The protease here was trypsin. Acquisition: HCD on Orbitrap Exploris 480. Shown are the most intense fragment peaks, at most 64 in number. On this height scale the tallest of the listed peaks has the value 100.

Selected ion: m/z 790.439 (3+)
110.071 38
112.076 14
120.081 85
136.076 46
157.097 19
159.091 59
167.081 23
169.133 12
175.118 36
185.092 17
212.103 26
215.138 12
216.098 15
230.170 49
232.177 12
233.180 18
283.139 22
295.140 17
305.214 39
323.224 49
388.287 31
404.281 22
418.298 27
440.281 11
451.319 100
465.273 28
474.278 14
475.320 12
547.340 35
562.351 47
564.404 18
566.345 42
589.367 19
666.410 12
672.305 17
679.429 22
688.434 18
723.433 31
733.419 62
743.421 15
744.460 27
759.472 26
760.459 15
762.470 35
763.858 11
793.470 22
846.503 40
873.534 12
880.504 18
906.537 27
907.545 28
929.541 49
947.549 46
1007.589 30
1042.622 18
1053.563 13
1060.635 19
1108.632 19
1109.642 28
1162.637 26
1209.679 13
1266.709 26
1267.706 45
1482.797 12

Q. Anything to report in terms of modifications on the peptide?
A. Yes, this peptide has a TMTpro tag on the N-terminus, oxidation on M7 and a TMTpro tag on K15.

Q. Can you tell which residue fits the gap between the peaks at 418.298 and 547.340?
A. The spacing of 129.042 matches glutamate (E), whose residue mass is 129.043.

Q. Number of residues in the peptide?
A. It contains 15 residues.

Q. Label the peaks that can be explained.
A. 159.091 is Imm-W | 283.139 is int(PNA) | 305.214 is whole tag | 418.298 is b1 | 451.319 is y1 | 547.340 is b2 | 566.345 is y2 | 679.429 is y3 | 733.419 is b3 | 793.470 is y4 | 846.503 is b4 | 880.504 is y5 | 929.541 is b5-H2O | 947.549 is b5 | 1042.622 is b6-H2O | 1060.635 is b6 | 1162.637 is y8

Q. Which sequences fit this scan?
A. (tmtpro)-LEWLTLM(ox)PNASNLDK(tmtpro), high, 99%

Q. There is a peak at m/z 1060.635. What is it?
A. m/z 1060.635 is identified as b6, representing the first 6 residues (LEWLTL), charge 1+.

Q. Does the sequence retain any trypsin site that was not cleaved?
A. No missed sites.